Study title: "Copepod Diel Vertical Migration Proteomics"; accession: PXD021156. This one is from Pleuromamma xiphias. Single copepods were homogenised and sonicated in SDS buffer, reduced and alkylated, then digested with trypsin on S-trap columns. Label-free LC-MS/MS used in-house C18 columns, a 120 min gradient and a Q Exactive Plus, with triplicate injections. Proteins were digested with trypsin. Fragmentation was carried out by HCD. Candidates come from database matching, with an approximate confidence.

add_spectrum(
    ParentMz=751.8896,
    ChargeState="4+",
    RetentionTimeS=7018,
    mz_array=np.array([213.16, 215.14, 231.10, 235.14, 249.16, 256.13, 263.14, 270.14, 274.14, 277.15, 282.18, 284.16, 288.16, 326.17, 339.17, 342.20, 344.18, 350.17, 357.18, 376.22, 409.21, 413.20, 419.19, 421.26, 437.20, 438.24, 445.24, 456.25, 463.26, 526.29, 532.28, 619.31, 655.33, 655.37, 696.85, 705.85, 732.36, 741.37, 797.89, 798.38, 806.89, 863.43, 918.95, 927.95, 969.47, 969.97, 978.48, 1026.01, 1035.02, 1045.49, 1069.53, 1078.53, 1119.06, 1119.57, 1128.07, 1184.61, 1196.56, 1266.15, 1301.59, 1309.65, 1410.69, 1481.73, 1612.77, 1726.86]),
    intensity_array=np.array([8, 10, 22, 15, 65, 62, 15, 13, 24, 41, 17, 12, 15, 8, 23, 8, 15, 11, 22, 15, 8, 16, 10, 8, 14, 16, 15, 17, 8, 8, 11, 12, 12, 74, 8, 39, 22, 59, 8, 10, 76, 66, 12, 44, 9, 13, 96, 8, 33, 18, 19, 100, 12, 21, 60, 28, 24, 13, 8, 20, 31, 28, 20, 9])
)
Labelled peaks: none made
Top candidate: unidentified
Measured neutral mass: 3003.529 Da